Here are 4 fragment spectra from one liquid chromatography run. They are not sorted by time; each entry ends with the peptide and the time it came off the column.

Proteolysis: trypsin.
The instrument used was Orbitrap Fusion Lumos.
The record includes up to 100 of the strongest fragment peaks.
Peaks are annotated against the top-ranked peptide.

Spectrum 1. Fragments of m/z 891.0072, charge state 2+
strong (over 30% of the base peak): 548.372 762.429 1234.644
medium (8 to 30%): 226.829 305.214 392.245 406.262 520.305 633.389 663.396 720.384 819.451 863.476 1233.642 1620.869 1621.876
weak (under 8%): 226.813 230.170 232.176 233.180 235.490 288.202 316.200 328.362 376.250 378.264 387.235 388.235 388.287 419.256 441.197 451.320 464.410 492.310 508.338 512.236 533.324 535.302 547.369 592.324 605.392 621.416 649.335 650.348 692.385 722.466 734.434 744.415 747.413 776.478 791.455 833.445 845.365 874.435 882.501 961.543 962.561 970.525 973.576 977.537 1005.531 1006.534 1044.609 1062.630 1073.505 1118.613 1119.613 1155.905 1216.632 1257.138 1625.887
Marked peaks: y1 +K[TMTpro] = 451.320, y2 +P = 548.372, y3 +D = 663.396, y4 +L = 776.478, y5 +W = 962.561, b1 +[TMTpro]-T = 406.262, b2 +E = 535.302, b3 +G = 592.324, b5 +GA = 720.384, b6 +V = 819.451, b7 +W = 1005.531, b8 +L = 1118.613, b9 +D = 1233.642, y6-17 = 1044.609, a1 = 378.264, a5 = 692.385, a6 = 791.455, a7 = 977.537, precursor-17^2 = 882.501, cleaved tag = 305.214, b7+i = 1006.534, b8+i = 1119.613
Best candidate: [TMTpro]-TEGGAVWLDPK[TMTpro] 99%
Recorded at 70.3 min

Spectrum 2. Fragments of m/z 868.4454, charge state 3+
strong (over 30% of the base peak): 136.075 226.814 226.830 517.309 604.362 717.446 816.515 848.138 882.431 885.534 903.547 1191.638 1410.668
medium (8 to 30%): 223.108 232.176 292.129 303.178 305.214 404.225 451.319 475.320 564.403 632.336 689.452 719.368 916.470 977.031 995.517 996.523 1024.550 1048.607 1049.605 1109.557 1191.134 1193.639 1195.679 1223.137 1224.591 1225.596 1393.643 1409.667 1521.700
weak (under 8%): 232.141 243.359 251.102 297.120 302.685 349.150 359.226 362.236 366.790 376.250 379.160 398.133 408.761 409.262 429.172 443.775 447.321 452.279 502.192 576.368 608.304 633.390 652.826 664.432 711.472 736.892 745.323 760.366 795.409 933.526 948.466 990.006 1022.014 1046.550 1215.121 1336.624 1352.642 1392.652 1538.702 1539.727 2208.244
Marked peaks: y2 +GR = 232.141, y3 +A = 303.178, y4 +T = 404.225, y5 +L = 517.309, y6 +D = 632.336, y7 +S = 719.368, y8 +Y = 882.431, y9 +I = 995.517, y10 +N = 1109.557, y11 +D = 1224.591, y12 +Q = 1352.642, y13 +G = 1409.667, b1 +[TMTpro]-G = 362.236, b2 +I = 475.320, b3 +E = 604.362, b4 +I = 717.446, b5 +V = 816.515, b6 +S = 903.547, y14-18^2 = 760.366, b6-18 = 885.534, b7-18 = 1048.607, a2 = 447.321, a3 = 576.368, a4 = 689.452, int. SY-28 = 223.108, int. SY = 251.102, int. YQ = 292.129, int. YQG = 349.150, int. SYQ = 379.160, int. QGQD = 429.172, imm. Y = 136.075, cleaved tag = 305.214, y9+i = 996.523, y11+i = 1225.596
Best candidate: [TMTpro]-GIEIVSYQGQDNIYSDLTAGR 99%
Recorded at 81.6 min

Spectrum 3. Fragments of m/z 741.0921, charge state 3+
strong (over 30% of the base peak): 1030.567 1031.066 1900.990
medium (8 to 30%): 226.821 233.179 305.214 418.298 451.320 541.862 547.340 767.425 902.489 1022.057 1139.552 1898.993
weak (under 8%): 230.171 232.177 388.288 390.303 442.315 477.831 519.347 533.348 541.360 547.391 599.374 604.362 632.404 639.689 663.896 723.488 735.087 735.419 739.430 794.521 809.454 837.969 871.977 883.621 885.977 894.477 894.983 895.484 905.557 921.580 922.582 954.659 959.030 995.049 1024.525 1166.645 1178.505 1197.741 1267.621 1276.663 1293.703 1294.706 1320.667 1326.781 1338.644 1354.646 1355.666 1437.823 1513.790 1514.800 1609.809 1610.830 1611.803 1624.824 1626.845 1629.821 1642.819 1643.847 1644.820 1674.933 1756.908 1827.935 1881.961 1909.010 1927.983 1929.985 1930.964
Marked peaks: y1 +K[TMTpro] = 451.320, y2 +K[TMTpro] = 883.621, y2^2 = 442.315, y3 +A = 954.659, y3^2 = 477.831, y4^2 +Q = 541.862, y5 +D = 1197.741, y5^2 = 599.374, y6 +E = 1326.781, y6^2 = 663.896, y8^2 +YQ = 809.454, y9 +G = 1674.933, y9^2 = 837.969, y10^2 +E = 902.489, b1 +[TMTpro]-L = 418.298, b2 +E = 547.340, b3 +G = 604.362, b4 +Y = 767.425, b5 +Q = 895.484, b6 +E = 1024.525, b7 +D = 1139.552, b8 +Q = 1267.621, b9 +A = 1338.644, b10^2 +K[TMTpro] = 885.977, y4-17^2 = 533.348, y7-17 = 1437.823, a1 = 390.303, a2 = 519.347, a4 = 739.430, precursor-18^3 = 735.087, precursor-17^3 = 735.419, int. QAK[TMTpro] = 632.404, cleaved tag = 305.214
Best candidate: [TMTpro]-LEGYQEDQAK[TMTpro]K[TMTpro] 99%
Recorded at 50.8 min

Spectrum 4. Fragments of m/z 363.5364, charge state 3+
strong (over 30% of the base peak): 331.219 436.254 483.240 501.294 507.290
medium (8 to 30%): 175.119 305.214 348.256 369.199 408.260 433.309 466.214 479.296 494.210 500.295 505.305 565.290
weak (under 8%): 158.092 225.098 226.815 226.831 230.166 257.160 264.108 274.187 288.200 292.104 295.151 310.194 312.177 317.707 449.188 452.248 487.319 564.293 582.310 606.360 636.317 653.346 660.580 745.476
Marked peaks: y1 +R = 175.119, y2 +H = 312.177, y3 +G = 369.199, y4 +N = 483.240, y5 +V = 582.310, y6 +A = 653.346, b1 +[TMTpro]-M = 436.254, b2 +A = 507.290, b3 +V = 606.360, y1-17 = 158.092, y2-17 = 295.151, y4-17 = 466.214, y6-17 = 636.317, a1 = 408.260, a2 = 479.296, cleaved tag = 305.214
Best candidate: [TMTpro]-MAVNGHR 99%
Recorded at 27.6 min